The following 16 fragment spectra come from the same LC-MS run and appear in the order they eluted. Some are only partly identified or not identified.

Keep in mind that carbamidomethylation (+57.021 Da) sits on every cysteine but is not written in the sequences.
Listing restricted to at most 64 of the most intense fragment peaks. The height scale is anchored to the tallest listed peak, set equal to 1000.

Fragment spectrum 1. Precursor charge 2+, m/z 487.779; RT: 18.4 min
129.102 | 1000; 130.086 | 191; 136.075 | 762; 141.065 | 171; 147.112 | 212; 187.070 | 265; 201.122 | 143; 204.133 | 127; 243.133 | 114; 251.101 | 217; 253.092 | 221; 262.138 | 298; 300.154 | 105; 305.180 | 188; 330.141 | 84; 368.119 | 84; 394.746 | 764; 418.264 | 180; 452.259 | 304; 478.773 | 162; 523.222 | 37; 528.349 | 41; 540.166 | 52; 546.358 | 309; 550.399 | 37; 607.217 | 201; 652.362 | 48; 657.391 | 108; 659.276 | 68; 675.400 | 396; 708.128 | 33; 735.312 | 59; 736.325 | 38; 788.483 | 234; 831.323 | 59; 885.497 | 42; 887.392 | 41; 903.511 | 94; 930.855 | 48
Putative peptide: ADLEKLTGK
Confidence: secure, 99%
Not ruled out: none close
Calculated mass: 973.5444 Da
Explained intensity: 67%
Cleavages seen: 8 of 8
Interpreted peaks: 129.102 = y1-H2O | 130.086 = y1-NH3 | 147.112 = y1 | 187.070 = b2 | 201.122 = y4-NH3^2+ | 204.133 = y2 | 243.133 = int. LE | 300.154 = b3 | 305.180 = y3 | 394.746 = y7^2+ | 418.264 = y4 | 452.259 = y8^2+ | 478.773 = precursor-H2O^2+ | 528.349 = y5-H2O | 546.358 = y5 | 652.362 = b6-H2O | 657.391 = y6-H2O | 675.400 = y6 | 788.483 = y7 | 885.497 = y8-H2O | 903.511 = y8

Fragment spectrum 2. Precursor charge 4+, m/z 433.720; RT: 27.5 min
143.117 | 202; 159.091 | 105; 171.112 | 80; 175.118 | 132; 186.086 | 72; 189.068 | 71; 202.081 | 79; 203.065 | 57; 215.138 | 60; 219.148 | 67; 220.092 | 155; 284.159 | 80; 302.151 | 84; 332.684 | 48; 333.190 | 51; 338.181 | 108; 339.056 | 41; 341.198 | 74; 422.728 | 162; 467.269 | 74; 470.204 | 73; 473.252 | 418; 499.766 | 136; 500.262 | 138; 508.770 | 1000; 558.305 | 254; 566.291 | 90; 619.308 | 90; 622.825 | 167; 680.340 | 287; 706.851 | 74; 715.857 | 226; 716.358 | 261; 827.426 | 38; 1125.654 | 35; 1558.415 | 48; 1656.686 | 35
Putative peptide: MGLADEVATYHRVNR
Confidence: secure, 99%
Not ruled out: none close
Calculated mass: 1730.8522 Da
Explained intensity: 76%
Cleavages seen: 10 of 14
Interpreted peaks: 143.117 = int. GL-CO | 171.112 = int. GL | 175.118 = y1 | 189.068 = b2 | 302.151 = b3 | 332.684 = y5-NH3^2+ | 341.198 = y5^2+ | 422.728 = y6^2+ | 470.204 = b5-H2O | 473.252 = y7^2+ | 499.766 = y8-H2O^2+ | 500.262 = y8-NH3^2+ | 508.770 = y8^2+ | 558.305 = y9^2+ | 622.825 = y10^2+ | 680.340 = y11^2+ | 706.851 = y12-H2O^2+ | 715.857 = y12^2+ | 716.358 = y12^2+ M+1 | 827.426 = y6-NH3

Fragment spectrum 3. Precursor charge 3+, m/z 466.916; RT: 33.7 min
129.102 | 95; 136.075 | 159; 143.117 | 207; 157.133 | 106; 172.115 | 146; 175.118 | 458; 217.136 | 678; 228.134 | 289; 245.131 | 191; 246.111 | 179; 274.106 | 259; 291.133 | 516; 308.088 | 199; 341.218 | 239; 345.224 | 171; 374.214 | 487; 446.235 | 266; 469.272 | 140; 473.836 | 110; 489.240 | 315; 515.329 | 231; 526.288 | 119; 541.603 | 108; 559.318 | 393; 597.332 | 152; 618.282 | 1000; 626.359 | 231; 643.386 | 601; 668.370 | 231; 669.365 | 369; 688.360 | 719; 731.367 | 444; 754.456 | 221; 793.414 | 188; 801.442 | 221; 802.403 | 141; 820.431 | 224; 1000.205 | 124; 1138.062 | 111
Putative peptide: VQIQQAIEDAQR
Confidence: secure, 99%
Not ruled out: none close
Calculated mass: 1397.7263 Da
Explained intensity: 35%
Cleavages seen: 9 of 11
Interpreted peaks: 175.118 = y1 | 228.134 = b2 | 341.218 = b3 | 374.214 = y3 | 469.272 = b4 | 489.240 = y4 | 597.332 = b5 | 618.282 = y5 | 668.370 = b6 | 731.367 = y6 | 802.403 = y7

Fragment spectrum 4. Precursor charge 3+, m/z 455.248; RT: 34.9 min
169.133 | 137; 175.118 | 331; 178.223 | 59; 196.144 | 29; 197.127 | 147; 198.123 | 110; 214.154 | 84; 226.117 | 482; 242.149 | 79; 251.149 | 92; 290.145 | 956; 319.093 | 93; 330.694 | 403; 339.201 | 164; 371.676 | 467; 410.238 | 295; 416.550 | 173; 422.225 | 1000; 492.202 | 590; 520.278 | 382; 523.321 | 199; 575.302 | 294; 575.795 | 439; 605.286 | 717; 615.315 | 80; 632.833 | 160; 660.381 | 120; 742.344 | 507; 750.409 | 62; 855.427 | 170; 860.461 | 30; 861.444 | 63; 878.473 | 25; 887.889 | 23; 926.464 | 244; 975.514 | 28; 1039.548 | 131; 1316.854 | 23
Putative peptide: VPQLAIHLSDDR
Confidence: secure, 99%
Not ruled out: none close
Calculated mass: 1362.7256 Da
Explained intensity: 88%
Cleavages seen: 10 of 11
Interpreted peaks: 169.133 = a2 | 175.118 = y1 | 197.127 = b2 | 198.123 = int. PQ-CO | 214.154 = int. QL-CO | 226.117 = int. PQ | 242.149 = int. QL | 251.149 = int. IH | 290.145 = y2 | 339.201 = int. PQL | 371.676 = y6^2+ | 410.238 = int. PQLA | 422.225 = y11^3+ | 492.202 = y4 | 520.278 = y9^2+ | 523.321 = int. PQLAI | 575.302 = y10-H2O^2+ | 575.795 = y10-NH3^2+ | 605.286 = y5 | 632.833 = y11^2+ | 660.381 = int. PQLAIH | 742.344 = y6 | 855.427 = y7 | 926.464 = y8 | 1039.548 = y9

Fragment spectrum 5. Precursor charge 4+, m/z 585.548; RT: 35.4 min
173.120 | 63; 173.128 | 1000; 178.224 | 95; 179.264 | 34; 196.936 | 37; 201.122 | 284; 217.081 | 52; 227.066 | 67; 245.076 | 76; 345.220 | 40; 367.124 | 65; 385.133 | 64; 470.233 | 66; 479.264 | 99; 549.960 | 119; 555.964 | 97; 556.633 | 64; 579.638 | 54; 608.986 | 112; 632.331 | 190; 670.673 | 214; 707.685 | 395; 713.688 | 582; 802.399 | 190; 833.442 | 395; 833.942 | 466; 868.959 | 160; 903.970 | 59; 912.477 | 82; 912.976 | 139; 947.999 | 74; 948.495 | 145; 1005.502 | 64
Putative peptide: TVEDASAPFRIVGGHTDSPNLR
Confidence: probable, 90%
Not ruled out: none close
Calculated mass: 2338.1666 Da
Explained intensity: 79%
Cleavages seen: 8 of 21
Interpreted peaks: 173.128 = a2 | 201.122 = b2 | 217.081 = int. TD | 227.066 = int. ED-H2O | 245.076 = int. ED | 470.233 = y8^2+ | 555.964 = y15^3+ | 579.638 = y16^3+ | 632.331 = y18^3+ | 670.673 = y19^3+ | 713.688 = y20^3+ | 802.399 = y7 | 833.442 = y15^2+ | 833.942 = y15^2+ M+1 | 868.959 = y16^2+ | 903.970 = y17-NH3^2+ | 912.477 = y17^2+ | 912.976 = y17^2+ M+1 | 947.999 = y18^2+ | 948.495 = y18^2+ M+1 | 1005.502 = y19^2+

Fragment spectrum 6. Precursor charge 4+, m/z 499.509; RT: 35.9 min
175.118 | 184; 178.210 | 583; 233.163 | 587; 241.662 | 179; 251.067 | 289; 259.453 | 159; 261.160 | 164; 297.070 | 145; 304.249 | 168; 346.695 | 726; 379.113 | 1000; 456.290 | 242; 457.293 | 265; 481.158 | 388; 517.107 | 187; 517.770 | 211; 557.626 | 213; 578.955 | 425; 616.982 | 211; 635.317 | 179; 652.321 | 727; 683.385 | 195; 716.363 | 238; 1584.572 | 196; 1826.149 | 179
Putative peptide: FLGM(ox)VKPGDQVDFRVDR
Confidence: probable, 90%
Not ruled out: none close
Calculated mass: 1994.0044 Da
Explained intensity: 41%
Cleavages seen: 6 of 16
Interpreted peaks: 175.118 = y1 | 233.163 = a2 | 261.160 = b2 | 346.695 = b6^2+ | 517.770 = y8^2+ | 578.955 = y15^3+ | 652.321 = b12^2+ | 716.363 = y12^2+

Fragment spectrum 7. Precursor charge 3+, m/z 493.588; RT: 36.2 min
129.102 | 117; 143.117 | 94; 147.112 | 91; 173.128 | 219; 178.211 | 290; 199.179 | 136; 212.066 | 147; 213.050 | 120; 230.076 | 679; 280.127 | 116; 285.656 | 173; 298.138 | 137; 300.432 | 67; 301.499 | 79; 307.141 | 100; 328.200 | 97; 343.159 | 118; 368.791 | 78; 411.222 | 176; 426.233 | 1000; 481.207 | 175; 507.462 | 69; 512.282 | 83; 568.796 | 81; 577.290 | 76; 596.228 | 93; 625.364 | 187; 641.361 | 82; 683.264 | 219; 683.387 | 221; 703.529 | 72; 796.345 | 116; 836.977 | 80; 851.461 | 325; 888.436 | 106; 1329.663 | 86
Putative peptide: DNLLGDPEIHVEK
Confidence: secure, 99%
Not ruled out: none close
Calculated mass: 1477.7413 Da
Explained intensity: 48%
Cleavages seen: 6 of 12
Interpreted peaks: 129.102 = y1-H2O | 147.112 = y1 | 212.066 = b2-H2O | 213.050 = b2-NH3 | 230.076 = b2 | 343.159 = b3 | 426.233 = y7^2+ | 512.282 = y4 | 568.796 = y10^2+ | 625.364 = y5 | 851.461 = y7

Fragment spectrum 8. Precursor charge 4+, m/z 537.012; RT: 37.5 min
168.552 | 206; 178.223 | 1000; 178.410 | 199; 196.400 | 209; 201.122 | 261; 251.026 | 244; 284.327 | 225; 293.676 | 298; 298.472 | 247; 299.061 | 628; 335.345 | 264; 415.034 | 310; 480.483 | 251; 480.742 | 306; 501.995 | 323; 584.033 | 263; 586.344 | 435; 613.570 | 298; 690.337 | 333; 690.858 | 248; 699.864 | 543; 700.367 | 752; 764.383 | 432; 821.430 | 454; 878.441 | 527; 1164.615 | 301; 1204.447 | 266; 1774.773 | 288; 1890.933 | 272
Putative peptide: AASCDIEPARMELDWRPK
Confidence: uncertain, 60%
Not ruled out: anything else [uncertain, 40%]
Interpreted peaks: 293.676 = y4^2+ | 586.344 = y4 | 690.858 = y11-H2O^2+ | 699.864 = y11^2+ | 700.367 = y11^2+ M+1 | 764.383 = y12^2+ | 878.441 = y14^2+

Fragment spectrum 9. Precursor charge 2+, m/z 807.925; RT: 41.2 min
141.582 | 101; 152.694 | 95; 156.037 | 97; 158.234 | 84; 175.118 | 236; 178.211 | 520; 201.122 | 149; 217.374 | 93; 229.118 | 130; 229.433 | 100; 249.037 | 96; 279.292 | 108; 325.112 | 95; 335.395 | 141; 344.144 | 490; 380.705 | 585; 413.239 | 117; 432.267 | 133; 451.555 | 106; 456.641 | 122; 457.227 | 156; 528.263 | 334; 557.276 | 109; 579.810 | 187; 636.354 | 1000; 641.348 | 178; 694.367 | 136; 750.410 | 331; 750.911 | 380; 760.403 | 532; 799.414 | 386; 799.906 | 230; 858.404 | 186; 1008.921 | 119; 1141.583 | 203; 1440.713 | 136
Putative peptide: DLDIALVDAQETRR
Confidence: secure, 99%
Not ruled out: none close
Calculated mass: 1613.8373 Da
Explained intensity: 63%
Cleavages seen: 9 of 13
Interpreted peaks: 175.118 = y1 | 201.122 = a2 | 229.118 = b2 | 344.144 = b3 | 413.239 = int. LDIA | 432.267 = y3 | 457.227 = b4 | 528.263 = b5 | 579.810 = y10^2+ | 636.354 = y11^2+ | 641.348 = b6 | 750.410 = y13^2+ | 750.911 = y13^2+ M+1 | 760.403 = y6 | 799.414 = precursor-NH3^2+ | 858.404 = y7-NH3 | 1141.583 = y10-NH3

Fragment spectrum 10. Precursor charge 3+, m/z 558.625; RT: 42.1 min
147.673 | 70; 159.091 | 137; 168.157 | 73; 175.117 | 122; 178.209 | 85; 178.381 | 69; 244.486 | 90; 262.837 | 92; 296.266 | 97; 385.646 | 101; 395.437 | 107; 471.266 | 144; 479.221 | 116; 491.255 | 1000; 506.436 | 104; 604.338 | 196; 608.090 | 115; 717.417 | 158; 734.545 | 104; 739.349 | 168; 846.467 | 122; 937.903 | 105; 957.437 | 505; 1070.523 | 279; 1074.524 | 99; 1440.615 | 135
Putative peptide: RSPEWTAELLGATSR
Confidence: probable, 90%
Not ruled out: none close
Calculated mass: 1672.8533 Da
Explained intensity: 64%
Cleavages seen: 5 of 14
Interpreted peaks: 159.091 = immonium W | 175.117 = y1 | 479.221 = b8^2+ | 491.255 = y5 | 604.338 = y6 | 717.417 = y7 | 739.349 = b6-H2O | 846.467 = y8 | 957.437 = b8 | 1070.523 = b9

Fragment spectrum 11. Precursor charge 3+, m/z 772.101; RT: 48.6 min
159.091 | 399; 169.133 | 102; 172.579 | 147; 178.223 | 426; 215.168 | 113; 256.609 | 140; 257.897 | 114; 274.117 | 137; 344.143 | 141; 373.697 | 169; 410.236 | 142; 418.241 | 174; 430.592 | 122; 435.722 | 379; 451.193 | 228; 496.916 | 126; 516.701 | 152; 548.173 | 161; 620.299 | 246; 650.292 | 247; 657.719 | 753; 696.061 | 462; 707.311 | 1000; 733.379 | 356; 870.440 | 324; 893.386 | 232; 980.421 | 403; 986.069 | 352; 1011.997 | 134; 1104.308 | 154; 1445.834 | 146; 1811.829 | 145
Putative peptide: IDDPILRVPQLAIHLSDDRK
Confidence: probable, 90%
Not ruled out: none close
Calculated mass: 2313.2805 Da
Explained intensity: 40%
Cleavages seen: 6 of 19
Interpreted peaks: 344.143 = b3 | 410.236 = int. PQLA | 418.241 = y3 | 435.722 = y7^2+ | 620.299 = y5 | 657.719 = y17^3+ | 696.061 = y18^3+ | 733.379 = y6 | 870.440 = y7 | 986.069 = y17^2+
Looks chimeric with: DSCQGDSGGPVVCSGKLQGIVSWGSGCAQK, charge 4, m/z 771.10; its peaks: 548.173 = b5 | 650.292 = y6 | 707.311 = y7 | 893.386 = y8 | 980.421 = y9

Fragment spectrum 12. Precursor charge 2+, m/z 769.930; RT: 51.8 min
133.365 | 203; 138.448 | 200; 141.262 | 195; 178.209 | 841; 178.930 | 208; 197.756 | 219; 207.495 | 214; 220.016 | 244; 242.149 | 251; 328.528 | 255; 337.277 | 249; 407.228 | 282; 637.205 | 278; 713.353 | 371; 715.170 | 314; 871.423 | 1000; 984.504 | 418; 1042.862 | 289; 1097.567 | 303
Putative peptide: QLLSLITGPPADASR
Confidence: probable, 90%
Not ruled out: none close
Calculated mass: 1537.8464 Da
Explained intensity: 32%
Cleavages seen: 4 of 14
Interpreted peaks: 242.149 = b2 | 713.353 = y7 | 871.423 = y9 | 984.504 = y10

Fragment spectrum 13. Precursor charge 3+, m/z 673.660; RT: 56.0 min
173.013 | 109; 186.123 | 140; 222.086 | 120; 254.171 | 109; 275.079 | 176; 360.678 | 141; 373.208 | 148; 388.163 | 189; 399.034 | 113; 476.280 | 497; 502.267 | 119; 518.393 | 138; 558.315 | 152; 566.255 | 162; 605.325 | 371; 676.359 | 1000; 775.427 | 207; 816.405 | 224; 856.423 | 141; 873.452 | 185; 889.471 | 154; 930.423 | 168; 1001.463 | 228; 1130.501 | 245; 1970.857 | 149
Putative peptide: CNIWREAAENVAESLTR
Confidence: secure, 99%
Not ruled out: none close
Calculated mass: 2017.9640 Da
Explained intensity: 67%
Cleavages seen: 9 of 16
Interpreted peaks: 186.123 = y3-H2O^2+ | 275.079 = b2 | 388.163 = b3 | 476.280 = y4 | 605.325 = y5 | 676.359 = y6 | 775.427 = y7 | 816.405 = y14^2+ | 889.471 = y8 | 930.423 = b7 | 1001.463 = b8 | 1130.501 = b9

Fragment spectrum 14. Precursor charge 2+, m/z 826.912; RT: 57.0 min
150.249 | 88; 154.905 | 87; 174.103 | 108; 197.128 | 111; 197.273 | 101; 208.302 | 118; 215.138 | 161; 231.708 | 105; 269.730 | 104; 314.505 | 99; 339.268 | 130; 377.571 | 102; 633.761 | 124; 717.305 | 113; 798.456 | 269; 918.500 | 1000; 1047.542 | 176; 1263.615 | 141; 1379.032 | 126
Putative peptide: ELFDTEPVFAETVR
Confidence: uncertain, 60%
Not ruled out: anything else [uncertain, 40%]
Interpreted peaks: 197.128 = int. PV | 215.138 = a2 | 717.305 = b6-H2O | 918.500 = y8 | 1047.542 = y9 | 1263.615 = y11

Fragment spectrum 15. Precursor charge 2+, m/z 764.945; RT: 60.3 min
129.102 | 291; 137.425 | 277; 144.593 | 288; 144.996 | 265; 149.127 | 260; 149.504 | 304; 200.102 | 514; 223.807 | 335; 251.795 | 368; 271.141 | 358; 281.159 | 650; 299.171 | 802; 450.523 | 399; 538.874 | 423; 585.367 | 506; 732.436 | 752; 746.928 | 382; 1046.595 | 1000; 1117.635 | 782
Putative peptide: QAVLATNVFPSLLR
Confidence: probable, 90%
Not ruled out: none close
Calculated mass: 1527.8773 Da
Explained intensity: 56%
Cleavages seen: 6 of 13
Interpreted peaks: 200.102 = b2 | 281.159 = b3-H2O | 299.171 = b3 | 585.367 = y5 | 732.436 = y6 | 1046.595 = y9 | 1117.635 = y10

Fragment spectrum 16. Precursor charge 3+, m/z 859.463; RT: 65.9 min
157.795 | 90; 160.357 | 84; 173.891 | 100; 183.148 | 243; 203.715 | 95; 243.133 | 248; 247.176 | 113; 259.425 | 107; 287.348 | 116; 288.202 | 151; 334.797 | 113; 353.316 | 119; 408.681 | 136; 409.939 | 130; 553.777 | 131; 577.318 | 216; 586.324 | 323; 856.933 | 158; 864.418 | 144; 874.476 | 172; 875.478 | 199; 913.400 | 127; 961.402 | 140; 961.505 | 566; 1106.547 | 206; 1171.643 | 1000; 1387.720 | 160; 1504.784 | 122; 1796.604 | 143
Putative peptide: LEVADDQHVVLSVPLSGTWIEIR
Confidence: probable, 90%
Not ruled out: none close
Calculated mass: 2575.3646 Da
Explained intensity: 56%
Cleavages seen: 6 of 22
Interpreted peaks: 243.133 = b2 | 288.202 = y2 | 553.777 = b10^2+ | 577.318 = y10-H2O^2+ | 586.324 = y10^2+ | 874.476 = y7 | 961.505 = y8 | 1106.547 = b10 | 1171.643 = y10 | 1387.720 = b13-H2O

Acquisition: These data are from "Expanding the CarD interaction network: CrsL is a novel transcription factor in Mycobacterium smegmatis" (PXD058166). The specimen is from Mycolicibacterium smegmatis. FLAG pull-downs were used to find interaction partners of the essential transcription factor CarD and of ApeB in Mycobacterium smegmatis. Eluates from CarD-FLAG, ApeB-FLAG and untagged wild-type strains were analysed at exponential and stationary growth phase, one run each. Conditions of this sample: material: cells; genotype: ApeB-FLAG; treatment: anhydrotetracycline induction; dose: 10 ng/mL anhydrotetracycline; time: exponential phase (6 h); medium: Middlebrook 7H9 with 0.2% glycerol and 0.05% Tween 80; extract: anti-FLAG immunoprecipitation eluate. The proteins had been digested by trypsin. Which instrument and fragmentation? Orbitrap Fusion Lumos and HCD.